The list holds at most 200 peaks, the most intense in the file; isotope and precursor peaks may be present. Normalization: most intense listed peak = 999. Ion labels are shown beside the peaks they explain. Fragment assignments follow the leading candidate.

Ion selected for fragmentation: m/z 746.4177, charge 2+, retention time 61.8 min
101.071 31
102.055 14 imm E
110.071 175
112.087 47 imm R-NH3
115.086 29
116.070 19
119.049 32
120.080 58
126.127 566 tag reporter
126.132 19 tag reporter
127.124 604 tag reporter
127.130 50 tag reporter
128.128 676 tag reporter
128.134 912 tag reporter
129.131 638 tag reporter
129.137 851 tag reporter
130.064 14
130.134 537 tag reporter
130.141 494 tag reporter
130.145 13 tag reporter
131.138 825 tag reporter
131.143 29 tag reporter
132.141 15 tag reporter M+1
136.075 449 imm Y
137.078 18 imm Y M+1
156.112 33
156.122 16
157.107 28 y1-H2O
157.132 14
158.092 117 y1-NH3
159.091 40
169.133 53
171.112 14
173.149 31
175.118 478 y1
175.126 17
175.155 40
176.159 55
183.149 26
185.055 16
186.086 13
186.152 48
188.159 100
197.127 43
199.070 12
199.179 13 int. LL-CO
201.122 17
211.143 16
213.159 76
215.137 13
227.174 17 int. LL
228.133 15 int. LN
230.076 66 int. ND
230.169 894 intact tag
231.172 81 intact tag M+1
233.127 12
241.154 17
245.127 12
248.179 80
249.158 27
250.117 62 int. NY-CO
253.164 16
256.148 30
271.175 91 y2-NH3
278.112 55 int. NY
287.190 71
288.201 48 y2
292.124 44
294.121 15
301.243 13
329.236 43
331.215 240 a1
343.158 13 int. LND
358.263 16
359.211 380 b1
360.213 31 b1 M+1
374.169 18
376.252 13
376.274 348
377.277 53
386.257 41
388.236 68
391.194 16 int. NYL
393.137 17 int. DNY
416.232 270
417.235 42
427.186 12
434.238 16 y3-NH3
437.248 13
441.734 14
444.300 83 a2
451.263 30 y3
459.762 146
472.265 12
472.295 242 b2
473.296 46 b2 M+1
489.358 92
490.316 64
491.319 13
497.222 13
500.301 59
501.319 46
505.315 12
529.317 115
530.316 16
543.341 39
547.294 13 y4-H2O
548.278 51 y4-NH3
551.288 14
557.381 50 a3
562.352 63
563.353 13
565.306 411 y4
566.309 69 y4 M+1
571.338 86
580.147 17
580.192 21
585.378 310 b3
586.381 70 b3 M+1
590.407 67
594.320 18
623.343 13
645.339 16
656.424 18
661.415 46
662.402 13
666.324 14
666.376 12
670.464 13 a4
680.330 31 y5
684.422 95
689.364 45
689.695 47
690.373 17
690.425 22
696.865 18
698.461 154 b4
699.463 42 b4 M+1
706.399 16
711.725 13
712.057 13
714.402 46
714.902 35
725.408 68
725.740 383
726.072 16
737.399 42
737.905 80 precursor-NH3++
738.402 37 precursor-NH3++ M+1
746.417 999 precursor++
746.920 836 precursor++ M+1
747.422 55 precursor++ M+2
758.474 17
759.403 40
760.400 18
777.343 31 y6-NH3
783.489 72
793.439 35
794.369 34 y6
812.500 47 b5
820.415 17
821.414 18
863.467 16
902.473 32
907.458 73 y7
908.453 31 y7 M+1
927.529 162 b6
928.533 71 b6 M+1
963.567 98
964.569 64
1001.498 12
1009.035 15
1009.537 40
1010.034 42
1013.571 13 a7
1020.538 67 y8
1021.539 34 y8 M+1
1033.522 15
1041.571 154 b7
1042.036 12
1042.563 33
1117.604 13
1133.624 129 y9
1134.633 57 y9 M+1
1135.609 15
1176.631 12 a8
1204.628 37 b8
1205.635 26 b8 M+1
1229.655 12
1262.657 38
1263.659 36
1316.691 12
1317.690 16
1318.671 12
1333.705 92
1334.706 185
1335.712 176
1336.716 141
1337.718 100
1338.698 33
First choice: [TMT6plex]-ELLLNDNYLR
P(correct): 99%
Other contenders: nothing close
Modified residues: a TMT 6/10/11-plex tag on the N-terminus; Error: -5.9 ppm; Bonds covered: 9 of 9; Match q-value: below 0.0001; Observed mass: 1490.821 Da

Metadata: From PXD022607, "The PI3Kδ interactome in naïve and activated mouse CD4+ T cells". The material is from Mus musculus. Conditions of this sample: material: CD4+ T cell blasts; extract: streptavidin affinity purification; mixed: p110δ-AviTag vs control pull-down, unstimulated vs TCR-stimulated. Digested with trypsin. The mass spectrometer used was Q Exactive Plus, with HCD as the fragmentation method.